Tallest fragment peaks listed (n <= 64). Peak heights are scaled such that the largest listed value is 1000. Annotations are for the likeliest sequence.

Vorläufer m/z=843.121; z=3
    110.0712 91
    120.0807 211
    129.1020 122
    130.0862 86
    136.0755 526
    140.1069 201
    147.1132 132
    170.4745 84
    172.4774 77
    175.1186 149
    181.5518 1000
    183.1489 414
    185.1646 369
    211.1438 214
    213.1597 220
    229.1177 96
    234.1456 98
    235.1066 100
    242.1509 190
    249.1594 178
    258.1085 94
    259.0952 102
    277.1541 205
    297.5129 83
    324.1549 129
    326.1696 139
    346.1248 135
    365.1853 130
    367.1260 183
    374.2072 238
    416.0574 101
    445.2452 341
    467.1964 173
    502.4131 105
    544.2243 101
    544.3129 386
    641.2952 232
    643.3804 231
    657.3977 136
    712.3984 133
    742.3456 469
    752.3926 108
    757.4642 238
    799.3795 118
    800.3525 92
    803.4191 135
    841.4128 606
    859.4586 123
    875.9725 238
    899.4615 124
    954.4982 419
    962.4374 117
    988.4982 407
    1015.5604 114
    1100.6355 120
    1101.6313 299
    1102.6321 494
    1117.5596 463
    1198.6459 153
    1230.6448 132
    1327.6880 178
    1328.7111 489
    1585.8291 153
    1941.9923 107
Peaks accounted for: y1+ +K 147.1132, y2+ +S 234.1456, y3+ +M 365.1853, y5+ +EF 641.2952, y6+ +T 742.3456, y7+ +V 841.4128, y8+ +I 954.4982, y9+ +Y 1117.5596, y10+ +I 1230.6448, y11+ +P 1327.6880, y17+ 1941.9923, b2+ +LV 213.1597, b6+ 657.3977, y1-H2O+ 129.1020, y1-NH3+ 130.0862, a2+ 185.1646, int(SEE) 346.1248, int(PLY) 374.2072, int(PLYA) 445.2452, int(PLYAV) 544.3129, int(PLYAVV) 643.3804, imm F 120.0807, imm Y 136.0755
Best candidate: LVPLYAVVSEEPIYIVTEFMSK
P(correct): 0.99
PTMs: none; Matched intensity: 43%; Bonds covered: 13 of 21; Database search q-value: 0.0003; Protein match: Tyrosine-protein kinase Yes (YES1, P07947); Residues: 332-353; Species: Homo sapiens; Precursor neutral mass: 2526.341 Da; Residues the ladder does not order: L1-V2, P3-Y5, V7-E11, E18-F19

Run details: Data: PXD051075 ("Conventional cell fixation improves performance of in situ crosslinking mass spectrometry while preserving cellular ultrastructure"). The study's record names Escherichia coli and Homo sapiens. Sample conditions: strain: A549; material: cells; treatment: no fixation; dose: 1 mM labeling reagent; time: 30 min labeling; medium: Ham's F-12K with 10% FBS. Cleaved with trypsin. The fragmentation method was HCD, and the measurements were made on Orbitrap Eclipse.